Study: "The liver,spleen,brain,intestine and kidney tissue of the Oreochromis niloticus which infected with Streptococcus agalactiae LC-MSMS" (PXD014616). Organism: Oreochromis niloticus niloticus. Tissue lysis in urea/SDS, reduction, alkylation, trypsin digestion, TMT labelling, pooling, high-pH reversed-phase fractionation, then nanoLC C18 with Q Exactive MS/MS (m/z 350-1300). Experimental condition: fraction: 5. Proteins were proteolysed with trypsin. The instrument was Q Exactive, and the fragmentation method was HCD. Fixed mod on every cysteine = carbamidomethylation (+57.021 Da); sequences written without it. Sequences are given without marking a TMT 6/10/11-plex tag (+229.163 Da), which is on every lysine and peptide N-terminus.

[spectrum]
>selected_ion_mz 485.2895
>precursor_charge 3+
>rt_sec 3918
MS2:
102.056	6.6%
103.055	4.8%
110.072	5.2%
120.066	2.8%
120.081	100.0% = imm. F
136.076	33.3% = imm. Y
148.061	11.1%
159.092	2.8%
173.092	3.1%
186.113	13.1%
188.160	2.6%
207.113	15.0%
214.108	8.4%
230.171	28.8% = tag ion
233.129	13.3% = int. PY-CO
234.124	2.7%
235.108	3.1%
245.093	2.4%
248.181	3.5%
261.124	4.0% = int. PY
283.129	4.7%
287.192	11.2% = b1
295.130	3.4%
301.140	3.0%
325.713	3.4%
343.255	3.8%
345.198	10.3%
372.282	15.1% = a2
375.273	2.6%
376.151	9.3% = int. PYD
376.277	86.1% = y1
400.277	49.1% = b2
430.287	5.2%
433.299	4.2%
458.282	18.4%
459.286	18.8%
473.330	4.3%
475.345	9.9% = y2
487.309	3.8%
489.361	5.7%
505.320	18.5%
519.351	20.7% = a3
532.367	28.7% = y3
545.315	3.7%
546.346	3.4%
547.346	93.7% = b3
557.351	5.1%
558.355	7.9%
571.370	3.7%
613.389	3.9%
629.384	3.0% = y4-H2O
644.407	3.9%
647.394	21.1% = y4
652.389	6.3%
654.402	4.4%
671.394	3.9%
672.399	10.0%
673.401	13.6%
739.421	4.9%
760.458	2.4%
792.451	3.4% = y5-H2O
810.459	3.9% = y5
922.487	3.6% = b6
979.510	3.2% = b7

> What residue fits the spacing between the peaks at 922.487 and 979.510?
The step is 57.023; glycine (G) has residue mass 57.021 and matches it.

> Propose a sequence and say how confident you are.
GLFPYDGVK
ID confidence: secure, 99%
Other possibilities: none found